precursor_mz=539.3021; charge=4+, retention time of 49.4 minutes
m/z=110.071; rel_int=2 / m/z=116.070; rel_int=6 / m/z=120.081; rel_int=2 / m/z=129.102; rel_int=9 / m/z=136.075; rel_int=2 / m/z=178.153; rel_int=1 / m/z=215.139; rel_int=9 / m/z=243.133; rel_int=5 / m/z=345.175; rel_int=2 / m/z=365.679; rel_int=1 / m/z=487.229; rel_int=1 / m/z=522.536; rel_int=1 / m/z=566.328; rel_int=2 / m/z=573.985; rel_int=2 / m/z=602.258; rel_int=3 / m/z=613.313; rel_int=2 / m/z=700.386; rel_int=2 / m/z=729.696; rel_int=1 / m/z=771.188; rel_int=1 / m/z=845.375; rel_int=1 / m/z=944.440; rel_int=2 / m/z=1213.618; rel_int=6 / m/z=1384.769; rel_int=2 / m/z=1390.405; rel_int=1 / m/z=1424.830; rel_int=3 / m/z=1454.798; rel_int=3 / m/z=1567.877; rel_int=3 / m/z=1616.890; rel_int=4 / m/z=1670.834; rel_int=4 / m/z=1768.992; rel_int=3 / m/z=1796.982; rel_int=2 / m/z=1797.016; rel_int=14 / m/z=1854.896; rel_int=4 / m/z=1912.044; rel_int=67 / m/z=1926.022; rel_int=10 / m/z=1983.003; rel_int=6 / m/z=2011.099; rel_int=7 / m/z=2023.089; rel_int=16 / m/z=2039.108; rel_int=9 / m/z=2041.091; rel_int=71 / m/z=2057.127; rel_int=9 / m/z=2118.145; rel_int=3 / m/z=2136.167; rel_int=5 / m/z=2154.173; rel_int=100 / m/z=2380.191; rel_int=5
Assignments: 110.071: imm. H, 116.070: y1, 120.081: imm. F, 215.139: a2, 243.133: b2, 345.175: int(DTK), 365.679: y6++, 487.229: y4, 602.258: y5, 700.386: b6, 845.375: y7, 944.440: y8, 1213.618: y11, 1424.830: b13, 1454.798: y13, 1567.877: y14, 1797.016: y16, 1912.044: y17, 2023.089: y18-H2O, 2039.108: b18, 2041.091: y18, 2154.173: p
Proposed peptide: LEDTKLIKGVIVDKDFSHP (prob. 0.99)
PTMs: none; Chemical formula: C98H160N24O30; Matched intensity: 79%; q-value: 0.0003; Species: Bos taurus; Residues whose order the peaks leave open: T4-K5, I7-K8, G9-I11, F16-H18

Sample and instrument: The sample under study is from Bos taurus. Protease: none.